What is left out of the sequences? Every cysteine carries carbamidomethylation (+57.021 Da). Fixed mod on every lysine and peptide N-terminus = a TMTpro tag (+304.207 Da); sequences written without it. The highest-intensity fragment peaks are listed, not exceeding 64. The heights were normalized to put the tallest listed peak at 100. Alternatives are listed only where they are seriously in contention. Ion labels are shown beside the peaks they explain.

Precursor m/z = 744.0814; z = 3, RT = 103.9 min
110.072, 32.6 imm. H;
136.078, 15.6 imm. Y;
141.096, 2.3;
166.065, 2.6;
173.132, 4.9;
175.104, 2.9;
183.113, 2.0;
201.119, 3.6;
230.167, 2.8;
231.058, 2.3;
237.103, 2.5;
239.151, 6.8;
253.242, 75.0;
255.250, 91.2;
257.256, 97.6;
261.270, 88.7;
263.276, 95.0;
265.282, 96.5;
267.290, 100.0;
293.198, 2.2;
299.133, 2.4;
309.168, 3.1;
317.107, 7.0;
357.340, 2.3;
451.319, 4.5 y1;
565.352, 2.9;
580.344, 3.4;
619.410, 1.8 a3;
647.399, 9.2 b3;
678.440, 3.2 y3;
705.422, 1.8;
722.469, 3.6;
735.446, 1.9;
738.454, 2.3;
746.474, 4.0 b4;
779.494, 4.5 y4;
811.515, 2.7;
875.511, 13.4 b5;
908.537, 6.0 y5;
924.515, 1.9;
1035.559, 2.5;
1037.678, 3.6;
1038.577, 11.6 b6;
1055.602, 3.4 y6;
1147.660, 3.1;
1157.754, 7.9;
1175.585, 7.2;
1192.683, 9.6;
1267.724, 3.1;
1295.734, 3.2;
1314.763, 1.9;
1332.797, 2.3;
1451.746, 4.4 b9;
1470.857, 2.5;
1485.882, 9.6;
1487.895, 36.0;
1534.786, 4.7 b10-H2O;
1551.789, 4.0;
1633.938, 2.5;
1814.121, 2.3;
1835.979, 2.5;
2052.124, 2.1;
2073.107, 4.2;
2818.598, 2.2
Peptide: TLQVEYHFETVQK, 0.90
Formula: C90[13C]14H162N20[15N]4O29
Precursor mass error: -3.0 ppm
Backbone bonds with an ion: 9 of 12
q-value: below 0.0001
Protein match: Copine-1 (LOC100756430, A0A9J7H1G1)
Protein's organism: Cricetulus griseus
Observed mass: 2229.222 Da

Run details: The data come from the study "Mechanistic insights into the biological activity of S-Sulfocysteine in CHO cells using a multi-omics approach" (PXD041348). This one is from Cricetulus griseus. Sample details: run type: fraction series; strain: CHO-K1 GS; material: cells; extract: tryptic peptides, high pH reversed-phase fraction; fraction: fraction 4. Proteins were cut into peptides with trypsin. Mass spectrometer used: timsTOF Pro.